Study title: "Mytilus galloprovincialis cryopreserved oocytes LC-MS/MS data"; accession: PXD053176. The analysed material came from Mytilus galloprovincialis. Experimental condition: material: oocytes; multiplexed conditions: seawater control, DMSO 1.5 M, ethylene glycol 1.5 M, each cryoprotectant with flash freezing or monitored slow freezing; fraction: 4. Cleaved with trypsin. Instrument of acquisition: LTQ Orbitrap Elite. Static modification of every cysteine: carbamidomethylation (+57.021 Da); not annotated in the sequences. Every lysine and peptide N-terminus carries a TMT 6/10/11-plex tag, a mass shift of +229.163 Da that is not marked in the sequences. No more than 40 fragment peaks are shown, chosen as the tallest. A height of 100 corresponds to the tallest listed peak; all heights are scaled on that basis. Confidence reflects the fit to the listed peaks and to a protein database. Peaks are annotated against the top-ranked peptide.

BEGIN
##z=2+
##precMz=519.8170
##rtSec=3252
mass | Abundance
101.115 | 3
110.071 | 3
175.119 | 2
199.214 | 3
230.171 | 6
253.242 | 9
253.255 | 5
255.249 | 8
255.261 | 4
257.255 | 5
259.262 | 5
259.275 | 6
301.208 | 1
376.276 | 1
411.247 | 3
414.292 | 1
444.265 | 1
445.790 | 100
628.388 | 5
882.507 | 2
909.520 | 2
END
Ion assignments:
- 175.119: y1 +R
- 411.247: y3 +HV
- 301.208: b1 +A
- 414.292: b2 +I
- 628.388: b4 +VD
- 110.071: immonium H
- 230.171: whole tag
Likeliest peptide: AIVDHVR - 0.90
Mods: only the fixed ones; Elemental formula: C43[13C]4H80N13[15N]O12; Theoretical neutral mass: 1037.6185 Da; Explained intensity: 13%; Backbone bonds with an ion: 4 of 6; Protein match: Malate dehydrogenase (MGAL_10B049307, Q3S892); Measured neutral mass: 1037.619 Da